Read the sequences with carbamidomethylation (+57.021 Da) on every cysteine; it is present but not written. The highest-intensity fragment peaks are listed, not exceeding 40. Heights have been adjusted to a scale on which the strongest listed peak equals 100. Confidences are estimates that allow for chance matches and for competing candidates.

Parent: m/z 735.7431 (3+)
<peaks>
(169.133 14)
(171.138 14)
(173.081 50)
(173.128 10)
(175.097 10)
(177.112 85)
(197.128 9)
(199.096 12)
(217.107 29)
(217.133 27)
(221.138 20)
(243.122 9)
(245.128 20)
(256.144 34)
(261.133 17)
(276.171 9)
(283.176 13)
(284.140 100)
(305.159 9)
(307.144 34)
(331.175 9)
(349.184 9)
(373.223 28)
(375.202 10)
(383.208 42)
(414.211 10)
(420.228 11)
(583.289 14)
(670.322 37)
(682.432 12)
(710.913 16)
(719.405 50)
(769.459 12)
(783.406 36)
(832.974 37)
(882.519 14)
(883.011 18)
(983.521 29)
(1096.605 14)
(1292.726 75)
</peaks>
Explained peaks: y2+ 307.144, int. PFK 373.223, int. PWV 383.208, y3+ 420.228, y4+ 583.289, y5+ 670.322, int. PFKPVL 682.432, y12++ 710.913, y6+ 783.406, y14++ 832.974, y8+ 983.521, y9+ 1096.605, y11+ 1292.726
Possible peptides:
  SAPWVPFKPVLSLLSYLCK - 0.99
Molecular formula: C107H165N23O25S | Theoretical neutral mass: 2204.2068 Da | Share of listed intensity explained: 38% | Bond coverage: 10 of 18 | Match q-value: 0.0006 | Protein's organism: Drosophila melanogaster | Measured neutral mass: 2204.207 Da | Termini: one end was not made by the enzyme | Stretches of unproven order: S1-V5, P6-F7, P9-V10, S12-L13, C18-K19

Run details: Species sampled: Drosophila melanogaster. Sample details: material: ovary; genotype: transgenic Zucchini-TurboID; treatment: bait: Zucchini-TurboID; extract: streptavidin-enriched biotinylated peptides. For digestion, trypsin was used. The instrument in this experiment was Orbitrap Eclipse; ions were fragmented by HCD.